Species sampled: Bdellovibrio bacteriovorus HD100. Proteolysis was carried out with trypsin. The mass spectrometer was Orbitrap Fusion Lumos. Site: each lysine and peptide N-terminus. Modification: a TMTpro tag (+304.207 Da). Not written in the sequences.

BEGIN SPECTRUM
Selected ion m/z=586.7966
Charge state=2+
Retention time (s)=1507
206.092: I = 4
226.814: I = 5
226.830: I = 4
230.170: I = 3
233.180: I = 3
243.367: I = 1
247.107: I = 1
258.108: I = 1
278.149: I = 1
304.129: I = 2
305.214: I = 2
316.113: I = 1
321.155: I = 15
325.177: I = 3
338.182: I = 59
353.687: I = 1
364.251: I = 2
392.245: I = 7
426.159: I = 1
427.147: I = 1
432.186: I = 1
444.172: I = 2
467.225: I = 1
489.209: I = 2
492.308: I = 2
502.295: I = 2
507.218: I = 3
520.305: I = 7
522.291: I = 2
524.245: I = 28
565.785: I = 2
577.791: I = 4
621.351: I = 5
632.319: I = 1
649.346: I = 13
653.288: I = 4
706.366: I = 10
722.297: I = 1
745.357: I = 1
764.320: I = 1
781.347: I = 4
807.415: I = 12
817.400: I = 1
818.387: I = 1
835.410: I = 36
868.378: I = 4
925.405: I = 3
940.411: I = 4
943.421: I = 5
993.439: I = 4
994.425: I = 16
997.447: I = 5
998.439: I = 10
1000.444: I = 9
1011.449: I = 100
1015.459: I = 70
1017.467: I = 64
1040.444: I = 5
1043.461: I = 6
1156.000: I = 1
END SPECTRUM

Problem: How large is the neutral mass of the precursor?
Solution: With 1.00728 as the proton mass, (m/z − 1.00728) × 2 = 1171.579 Da.

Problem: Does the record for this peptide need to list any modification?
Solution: No modifications to list.

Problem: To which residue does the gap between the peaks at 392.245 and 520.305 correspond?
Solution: The spacing of 128.060 matches glutamine (Q), whose residue mass is 128.059.

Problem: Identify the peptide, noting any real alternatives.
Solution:
1. SQEGEYR - near certain

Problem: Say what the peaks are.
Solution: 305.214 intact tag, 316.113 internal-EGE, 321.155 y2-17, 338.182 y2, 364.251 a1, 392.245 b1, 444.172 internal-QEGE, 467.225 y3, 492.308 a2, 502.295 b2-18, 507.218 y4-17, 520.305 b2, 524.245 y4, 577.791 p-18^2, 621.351 a3, 632.319 b3-17, 649.346 b3, 653.288 y5, 706.366 b4, 764.320 y6-17, 781.347 y6, 807.415 a5, 817.400 b5-18, 818.387 b5-17, 835.410 b5